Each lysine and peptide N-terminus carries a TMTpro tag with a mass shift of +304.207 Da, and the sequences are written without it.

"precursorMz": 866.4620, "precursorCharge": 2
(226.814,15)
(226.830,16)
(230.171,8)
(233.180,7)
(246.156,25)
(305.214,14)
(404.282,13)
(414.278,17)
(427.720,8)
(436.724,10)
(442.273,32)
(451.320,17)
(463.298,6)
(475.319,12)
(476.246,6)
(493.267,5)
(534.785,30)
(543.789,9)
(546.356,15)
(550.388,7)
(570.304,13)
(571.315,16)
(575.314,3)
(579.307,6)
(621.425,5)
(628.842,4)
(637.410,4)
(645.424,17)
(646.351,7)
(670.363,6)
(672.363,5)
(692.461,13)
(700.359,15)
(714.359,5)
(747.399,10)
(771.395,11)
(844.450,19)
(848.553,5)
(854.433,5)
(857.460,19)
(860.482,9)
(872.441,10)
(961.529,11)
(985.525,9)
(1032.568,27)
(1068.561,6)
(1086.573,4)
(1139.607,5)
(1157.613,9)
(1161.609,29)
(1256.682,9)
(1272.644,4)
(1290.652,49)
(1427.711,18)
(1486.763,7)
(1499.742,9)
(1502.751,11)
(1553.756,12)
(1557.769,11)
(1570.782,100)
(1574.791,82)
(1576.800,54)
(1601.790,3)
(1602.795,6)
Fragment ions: 246.156 = y2, 476.246 = y4, 575.314 = y5, 646.351 = y6, 747.399 = y7, 860.482 = y8, 961.529 = y9, 1032.568 = y10, 1161.609 = y11, 1290.652 = y12, 442.273 = b1, 571.315 = b2, 700.359 = b3, 771.395 = b4, 872.441 = b5, 985.525 = b6, 493.267 = b6++, 1086.573 = b7, 543.789 = b7++, 1157.613 = b8, 579.307 = b8++, 1256.682 = b9, 628.842 = b9++, 1486.763 = b11, 1272.644 = y12-H2O, 854.433 = b5-H2O, 1068.561 = b7-H2O, 534.785 = b7-H2O++, 1139.607 = b8-H2O, 570.304 = b8-H2O++, 670.363 = b10-H2O++, 414.278 = a1, 672.363 = a3, 844.450 = a5, 857.460 = precursor-H2O++, 305.214 = cleaved tag
First choice: HEEATLTAVTEAR [99%]
Modifications: only the fixed ones; Calculated monoisotopic mass: 1730.9124 Da; Mass error: -1.7 ppm; Matched intensity: 49%; Bonds covered: 10 of 12; Protein: Probable lipoprotein (lemA, Q6MNN7); Position in protein: 62-74; Species: Bdellovibrio bacteriovorus; Order not fixed by the main ion series: T10-E11, A12-R13

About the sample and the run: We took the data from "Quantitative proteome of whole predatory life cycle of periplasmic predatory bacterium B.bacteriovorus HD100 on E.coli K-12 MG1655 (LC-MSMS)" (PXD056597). Organism of origin: Bdellovibrio bacteriovorus HD100. Conditions of this sample: strain: HD100 and K-12 MG1655; material: cell pellet; genotype: wild type; medium: Ca/HEPES buffer. The digestion used trypsin. Run on Orbitrap Fusion Lumos.